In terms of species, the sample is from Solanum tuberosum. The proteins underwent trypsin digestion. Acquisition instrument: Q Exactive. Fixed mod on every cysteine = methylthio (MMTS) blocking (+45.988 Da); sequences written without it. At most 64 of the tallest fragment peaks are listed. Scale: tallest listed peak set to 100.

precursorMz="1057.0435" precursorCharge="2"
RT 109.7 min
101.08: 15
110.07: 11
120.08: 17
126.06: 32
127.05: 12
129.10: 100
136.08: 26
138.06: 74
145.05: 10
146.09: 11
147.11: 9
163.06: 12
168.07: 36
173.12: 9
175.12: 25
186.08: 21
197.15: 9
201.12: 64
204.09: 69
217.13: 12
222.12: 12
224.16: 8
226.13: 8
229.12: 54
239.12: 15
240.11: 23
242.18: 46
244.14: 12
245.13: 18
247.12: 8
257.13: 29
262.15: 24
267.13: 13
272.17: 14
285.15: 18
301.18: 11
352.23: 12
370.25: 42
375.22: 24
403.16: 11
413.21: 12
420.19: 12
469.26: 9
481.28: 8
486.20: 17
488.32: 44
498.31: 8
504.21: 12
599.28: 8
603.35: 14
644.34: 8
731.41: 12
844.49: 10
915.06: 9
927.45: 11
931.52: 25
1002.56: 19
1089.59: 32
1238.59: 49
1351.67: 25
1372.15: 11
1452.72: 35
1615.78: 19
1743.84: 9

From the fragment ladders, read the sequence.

The neutral mass is 2112.072 Da for the 2+ precursor at m/z 1057.0435.

With water plus a proton (19.018) as the starting point, the y ladder from the C-terminus reads:
y1 175.12: +156.10 = R
y2 262.15: +87.03 = S
y4 488.32: +226.17 = a gap consistent with L/I + L/I
y5 603.35: +115.03 = D
y6 731.41: +128.06 = Q
y7 844.49: +113.08 = L/I
y8 931.52: +87.03 = S
y9 1002.56: +71.04 = A
y10 1089.59: +87.03 = S
y11 1238.59: +149.00 = C(+45.99)
y12 1351.67: +113.08 = L/I
y13 1452.72: +101.05 = T
y14 1615.78: +163.06 = Y
y15 1743.84: +128.06 = Q
Remaining mass between the last y ion and MH+: 369.24 = an unread stretch

b ladder, starting at 1.007 for a proton, read from the N-terminus:
b ion 370.25: +369.24 = an unread stretch
b ion 498.31: +128.06 = Q

Combined: <369.24>QYTLCSASLQD<226.17>SR. These steps give only the mass of each gap. L stands for leucine or isoleucine, which have the same mass.

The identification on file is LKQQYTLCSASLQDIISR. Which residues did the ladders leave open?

Gap 369.24 -> LKQ (369.238)
Gap 226.17 -> II (226.168)
Its calculated mass is 2112.071 Da, and the precursor gives 2112.072.

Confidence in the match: 99%
Ions assigned:
y1	175.12
y2	262.15
y4	488.32
y5	603.35
y6	731.41
y7	844.49
y8	931.52
y9	1002.56
y10	1089.59
y11	1238.59
y12	1351.67
y13	1452.72
y14	1615.78
y15	1743.84
b3	370.25
b4	498.31
y2-H2O	244.14
y2-NH3	245.13
y16-H2O^2+	927.45
b4-NH3	481.28
b5-NH3	644.34
int(QQY)	420.19
Y immonium	136.08